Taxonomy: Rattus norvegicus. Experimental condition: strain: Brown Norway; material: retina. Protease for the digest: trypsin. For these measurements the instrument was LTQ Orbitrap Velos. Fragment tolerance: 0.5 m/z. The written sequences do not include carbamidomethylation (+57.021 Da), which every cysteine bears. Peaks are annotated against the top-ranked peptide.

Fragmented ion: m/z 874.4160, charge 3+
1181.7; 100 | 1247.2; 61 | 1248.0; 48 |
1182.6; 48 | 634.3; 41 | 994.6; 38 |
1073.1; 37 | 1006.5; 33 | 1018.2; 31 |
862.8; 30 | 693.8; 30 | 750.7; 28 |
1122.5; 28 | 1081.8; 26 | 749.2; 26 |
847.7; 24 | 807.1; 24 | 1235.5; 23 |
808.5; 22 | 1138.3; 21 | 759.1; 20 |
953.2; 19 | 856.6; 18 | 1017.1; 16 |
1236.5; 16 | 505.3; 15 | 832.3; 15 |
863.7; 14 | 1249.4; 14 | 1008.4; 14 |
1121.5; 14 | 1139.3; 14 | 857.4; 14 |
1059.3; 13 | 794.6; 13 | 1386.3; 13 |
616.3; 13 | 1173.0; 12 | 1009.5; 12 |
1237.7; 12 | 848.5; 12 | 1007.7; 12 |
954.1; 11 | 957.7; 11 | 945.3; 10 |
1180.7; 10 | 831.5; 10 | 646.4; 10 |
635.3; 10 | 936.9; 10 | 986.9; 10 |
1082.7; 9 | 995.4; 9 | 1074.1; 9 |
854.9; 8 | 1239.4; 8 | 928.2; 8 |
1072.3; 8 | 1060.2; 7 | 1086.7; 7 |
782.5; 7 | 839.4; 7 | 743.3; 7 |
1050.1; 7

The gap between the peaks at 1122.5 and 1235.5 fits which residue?
They sit 113.0 apart, and that matches leucine or isoleucine (L/I) (residue mass 113.1).

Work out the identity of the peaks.
y4	505.3
y5-H2O or y10-H2O 2+	616.3
y5	634.3
y5 13C	635.3
y11 2+	693.8
y6	749.2
y12 2+ or b12 2+	750.7
y13 2+	807.1
b13 2+	808.5
b15 2+	936.9
y15 2+	953.2
b16 2+	994.6
y8	1006.5
y8 13C	1007.7
b17-H2O 2+	1050.1
b17 2+	1059.3
y17-H2O 2+	1072.3
y17 2+	1081.8
y9	1121.5
b9	1122.5
y18 2+	1138.3
y19 2+	1181.7
b10	1235.5
b10 13C	1236.5
y20 2+	1247.2
y10	1249.4
y11	1386.3

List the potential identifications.
KMSIQEYELIHQDKEDEGCLR
Confidence in the match: firm, 99%